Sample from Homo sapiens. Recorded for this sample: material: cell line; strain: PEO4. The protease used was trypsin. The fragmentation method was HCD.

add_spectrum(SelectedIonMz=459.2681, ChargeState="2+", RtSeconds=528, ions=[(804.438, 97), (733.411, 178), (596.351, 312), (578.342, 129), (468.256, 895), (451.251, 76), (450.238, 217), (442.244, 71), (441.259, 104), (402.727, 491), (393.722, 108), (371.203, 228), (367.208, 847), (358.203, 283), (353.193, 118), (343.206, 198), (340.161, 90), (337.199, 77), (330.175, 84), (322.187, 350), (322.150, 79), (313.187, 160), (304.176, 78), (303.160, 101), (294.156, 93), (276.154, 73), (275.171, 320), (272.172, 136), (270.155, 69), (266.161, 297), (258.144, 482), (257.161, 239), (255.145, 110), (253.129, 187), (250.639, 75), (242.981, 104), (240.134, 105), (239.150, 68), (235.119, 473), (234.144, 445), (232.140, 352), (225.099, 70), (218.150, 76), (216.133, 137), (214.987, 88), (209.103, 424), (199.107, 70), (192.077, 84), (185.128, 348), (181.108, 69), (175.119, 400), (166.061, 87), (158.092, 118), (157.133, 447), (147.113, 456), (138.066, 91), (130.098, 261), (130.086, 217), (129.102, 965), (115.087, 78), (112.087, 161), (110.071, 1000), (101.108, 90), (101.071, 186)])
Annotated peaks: 147.113 is y1 +K, 234.144 is y2 +S, 371.203 is y3 +H, 468.256 is y4 +P, 596.351 is y5 +K, 733.411 is y6 +H, 367.208 is y6++, 402.727 is y7++ +A, 185.128 is b2 +IA, 322.187 is b3 +H, 129.102 is y1-H2O, 130.086 is y1-NH3, 216.133 is y2-H2O, 353.193 is y3-H2O, 578.342 is y5-H2O, 358.203 is y6-H2O++, 393.722 is y7-H2O++, 304.176 is b3-H2O, 157.133 is a2, 181.108 is internal AH-CO, 209.103 is internal AH, 225.099 is internal HS, 235.119 is internal PH, 266.161 is internal HK, 322.150 is internal PHS, 337.199 is internal AHK, 101.108 is Imm-K, 110.071 is Imm-H
Rank 1: IAHKPHSK
Certainty: very strong
Modifications: none
Chemical formula: C41H68N14O10
Calculated monoisotopic mass: 916.5243 Da
Matched intensity: 64%
Bond coverage: 7 of 7
Species: Homo sapiens